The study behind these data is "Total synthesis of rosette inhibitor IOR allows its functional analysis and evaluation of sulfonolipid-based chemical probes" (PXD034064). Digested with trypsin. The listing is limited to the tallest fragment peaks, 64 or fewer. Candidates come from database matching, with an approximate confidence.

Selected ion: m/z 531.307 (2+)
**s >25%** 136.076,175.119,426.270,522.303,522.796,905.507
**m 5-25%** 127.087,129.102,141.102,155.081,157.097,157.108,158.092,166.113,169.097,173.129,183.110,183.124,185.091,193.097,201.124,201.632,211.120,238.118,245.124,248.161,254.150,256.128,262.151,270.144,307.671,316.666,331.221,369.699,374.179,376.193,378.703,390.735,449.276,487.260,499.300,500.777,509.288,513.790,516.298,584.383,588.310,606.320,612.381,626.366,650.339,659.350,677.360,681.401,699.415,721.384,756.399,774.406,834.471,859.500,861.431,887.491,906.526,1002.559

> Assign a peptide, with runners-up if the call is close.
RALASISTSR
Conf.: 99%
Also possible: nothing close

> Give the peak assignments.
175.119 -> y1, 262.151 -> y2, 721.384 -> y7, 834.471 -> y8, 905.507 -> y9, 499.300 -> b5, 612.381 -> b6, 699.415 -> b7, 887.491 -> b9, 157.108 -> y1-H2O, 158.092 -> y1-NH3, 245.124 -> y2-NH3, 211.120 -> b2-NH3, 681.401 -> b7-H2O, 859.500 -> a9, 522.303 -> precursor-H2O(2+), 522.796 -> precursor-NH3(2+)